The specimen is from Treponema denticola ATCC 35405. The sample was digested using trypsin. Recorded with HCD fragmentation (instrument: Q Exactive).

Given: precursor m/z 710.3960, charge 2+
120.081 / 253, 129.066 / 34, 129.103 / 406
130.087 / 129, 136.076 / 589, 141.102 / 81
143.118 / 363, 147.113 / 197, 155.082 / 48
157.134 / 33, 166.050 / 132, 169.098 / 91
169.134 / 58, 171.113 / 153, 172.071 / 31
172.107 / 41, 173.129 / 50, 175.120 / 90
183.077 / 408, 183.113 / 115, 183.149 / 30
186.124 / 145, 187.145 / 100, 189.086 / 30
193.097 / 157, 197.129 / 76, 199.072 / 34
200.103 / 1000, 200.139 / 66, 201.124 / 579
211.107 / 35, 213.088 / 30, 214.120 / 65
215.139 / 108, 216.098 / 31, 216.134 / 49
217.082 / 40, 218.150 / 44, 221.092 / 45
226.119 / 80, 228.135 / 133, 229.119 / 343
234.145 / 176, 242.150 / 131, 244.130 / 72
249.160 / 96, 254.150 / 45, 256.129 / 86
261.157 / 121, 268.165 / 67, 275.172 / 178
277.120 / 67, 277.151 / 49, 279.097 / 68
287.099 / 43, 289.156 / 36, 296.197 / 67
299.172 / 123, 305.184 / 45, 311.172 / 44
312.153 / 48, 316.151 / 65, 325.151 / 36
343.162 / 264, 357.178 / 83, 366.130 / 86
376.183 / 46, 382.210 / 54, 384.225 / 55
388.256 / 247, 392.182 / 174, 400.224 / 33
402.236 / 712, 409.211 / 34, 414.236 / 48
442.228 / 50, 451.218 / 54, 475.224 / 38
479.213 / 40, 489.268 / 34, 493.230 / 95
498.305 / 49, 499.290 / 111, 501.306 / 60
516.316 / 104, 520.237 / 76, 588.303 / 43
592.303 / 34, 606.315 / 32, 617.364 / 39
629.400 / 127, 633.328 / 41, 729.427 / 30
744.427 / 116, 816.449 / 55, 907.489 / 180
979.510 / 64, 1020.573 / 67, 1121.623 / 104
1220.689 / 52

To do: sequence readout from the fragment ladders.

Precursor record: m/z 710.3960 | charge 2+ | neutral mass 1418.777 Da.

The y ladder begins at 19.018 (water plus a proton) and is read from the C-terminus:
y1 147.113: +128.095 = K
y2 218.150: +71.037 = A
y3 275.172: +57.022 = G
y4 388.256: +113.084 = L/I
y5 516.316: +128.060 = Q
y6 629.400: +113.084 = L/I
y7 744.427: +115.027 = D
y8 907.489: +163.062 = Y
y9 1020.573: +113.084 = L/I
y10 1121.623: +101.050 = T
y11 1220.689: +99.066 = V
Gap between the last y ion and the whole peptide (MH+): 199.10 = a gap that may be A + Q (this step gives no order)

b series from the N-terminal end, starting value H+ (1.007):
b2 200.103: +199.096 = a gap that may be A + Q (this step gives no order)
b3 299.172: +99.069 = V
b4 400.224: +101.052 = T

Result: <gap 199.096>VTLYDLQLGAK, incomplete where a mass is shown. L stands for leucine or isoleucine, which have the same mass.

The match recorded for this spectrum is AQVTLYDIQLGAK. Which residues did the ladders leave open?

Gap 199.096 -> AQ (199.096)
Calculated mass 1418.777 Da; observed 1418.777 Da.

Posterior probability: 99%
Labelled peaks:
m/z 200.10: b2
m/z 136.08: imm. Y
m/z 201.12: y2-NH3
m/z 183.08: b2-NH3
m/z 129.10: y1-H2O
m/z 388.26: y4
m/z 147.11: y1
m/z 907.49: y8
m/z 275.17: y3
m/z 392.18: int. LYD
m/z 242.15: int. LGA
m/z 130.09: y1-NH3
m/z 629.40: y6
m/z 299.17: b3
m/z 744.43: y7
m/z 499.29: y5-NH3
m/z 516.32: y5
m/z 1121.62: y10
m/z 493.23: int. TLYD
m/z 357.18: int. DIQ
m/z 520.24: int. YDIQ
m/z 1020.57: y9
m/z 200.14: y2-H2O
m/z 382.21: b4-H2O
m/z 1220.69: y11
m/z 218.15: y2
m/z 172.11: a2
m/z 400.22: b4
Further peaks fit a co-eluting peptide: DLNVYSDIVPASK (2+, m/z 710.87): b2 229.12, y2 234.15, y3 305.18, b3 343.16, y4 402.24, b4 442.23, y5 501.31, y8 816.45, y9 979.51